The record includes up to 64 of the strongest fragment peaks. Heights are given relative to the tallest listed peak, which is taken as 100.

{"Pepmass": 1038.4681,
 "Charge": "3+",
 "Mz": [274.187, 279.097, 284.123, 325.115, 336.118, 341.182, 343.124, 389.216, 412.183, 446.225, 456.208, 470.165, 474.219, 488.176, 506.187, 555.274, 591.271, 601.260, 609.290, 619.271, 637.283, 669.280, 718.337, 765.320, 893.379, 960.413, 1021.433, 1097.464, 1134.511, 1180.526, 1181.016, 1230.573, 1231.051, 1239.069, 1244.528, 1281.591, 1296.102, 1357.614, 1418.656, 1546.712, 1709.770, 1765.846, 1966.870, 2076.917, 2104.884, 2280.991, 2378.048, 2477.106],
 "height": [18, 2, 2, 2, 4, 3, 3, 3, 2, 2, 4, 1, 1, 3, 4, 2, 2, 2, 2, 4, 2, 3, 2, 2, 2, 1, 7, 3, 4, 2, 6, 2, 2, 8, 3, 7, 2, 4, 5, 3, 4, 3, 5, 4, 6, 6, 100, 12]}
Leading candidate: YDGSTIVPGEQGAEYQHFIQQC[+57.0215]TDDVR - confident, 99%
Chemical formula: C133H197N37O48S | Error: -0.2 ppm | Bonds covered: 16 of 26 | From protein: Coactosin-like protein (COTL1, Q14019) | Protein positions: 31-57 | Organism: Homo sapiens | Observed mass: 3112.382 Da | Order not shown by the fragments: Y1-D2, S4-I6, G9-Q11, G12-E14, C22-D24, V26-R27
Ion assignments: 274.187: y2, 389.216: y3, 765.320: y6, 893.379: y7, 1021.433: y8, 1134.511: y9, 1281.591: y10, 1418.656: y11, 1546.712: y12, 1709.770: y13, 1966.870: y16, 2280.991: y19, 2378.048: y20, 2477.106: y21, 1239.069: y21^2+, 279.097: b2, 336.118: b3, 637.283: b6, 2076.917: y17-H2O, 1180.526: y20-H2O^2+, 1181.016: y20-NH3^2+, 506.187: b5-H2O, 619.271: b6-H2O, 718.337: b7-H2O, 609.290: a6, 284.123: internal PGE, 412.183: internal PGEQ

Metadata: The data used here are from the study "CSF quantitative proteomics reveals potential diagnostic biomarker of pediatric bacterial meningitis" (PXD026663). Sample species: Homo sapiens. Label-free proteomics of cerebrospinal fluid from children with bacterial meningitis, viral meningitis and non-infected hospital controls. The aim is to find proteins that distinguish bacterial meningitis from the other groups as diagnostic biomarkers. Sample conditions: material: cerebrospinal fluid. Peptides were generated by digestion with trypsin. The mass spectrometer was Q Exactive. The peak lists were processed by MaxQuant, which moves fragments of known charge to their 1+ m/z.